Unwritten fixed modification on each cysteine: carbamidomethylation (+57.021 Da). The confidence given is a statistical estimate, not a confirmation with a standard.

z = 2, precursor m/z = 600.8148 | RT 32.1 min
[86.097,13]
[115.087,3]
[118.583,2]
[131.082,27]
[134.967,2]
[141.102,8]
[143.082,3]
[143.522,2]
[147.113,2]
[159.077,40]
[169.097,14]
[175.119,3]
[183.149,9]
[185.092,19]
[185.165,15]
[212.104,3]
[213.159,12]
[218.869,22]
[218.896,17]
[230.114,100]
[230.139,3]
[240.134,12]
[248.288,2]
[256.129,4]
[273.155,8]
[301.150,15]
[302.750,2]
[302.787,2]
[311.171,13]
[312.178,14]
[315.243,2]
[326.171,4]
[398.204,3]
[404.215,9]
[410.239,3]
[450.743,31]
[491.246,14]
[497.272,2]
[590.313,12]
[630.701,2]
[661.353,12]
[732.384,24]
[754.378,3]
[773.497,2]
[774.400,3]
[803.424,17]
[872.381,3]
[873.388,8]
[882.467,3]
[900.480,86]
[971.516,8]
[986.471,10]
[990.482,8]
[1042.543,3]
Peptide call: SAAAPAAAVSGAEK (secure)
PTMs: none; Theoretical neutral mass: 1199.6146 Da; Error: +0.4 ppm; Matched intensity: 72%; Backbone bonds with an ion: 10 of 13; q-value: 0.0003; Protein's organism: Drosophila melanogaster; Termini: one end was not made by the enzyme
Peak annotations:
115.087  internal AA-CO
131.082  a2
141.102  internal AP-CO
143.082  internal AA
147.113  y1
159.077  b2
169.097  internal AP
212.104  b3-H2O
230.114  b3
240.134  internal AAP
273.155  a4
301.150  b4
311.171  internal AAAP
398.204  b5
404.215  y4
410.239  internal PAAAV
450.743  y10 2+
491.246  y5
497.272  internal PAAAVS
590.313  y6
661.353  y7
732.384  y8
803.424  y9
882.467  y10-H2O
900.480  y10
971.516  y11
1042.543  y12

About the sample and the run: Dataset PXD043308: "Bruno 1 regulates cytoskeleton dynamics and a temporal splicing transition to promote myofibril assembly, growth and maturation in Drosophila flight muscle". organism=Drosophila melanogaster. Sample details: material: flight muscle. The peptides come from proteins digested with trypsin. Data were collected with HCD fragmentation on Q Exactive HF.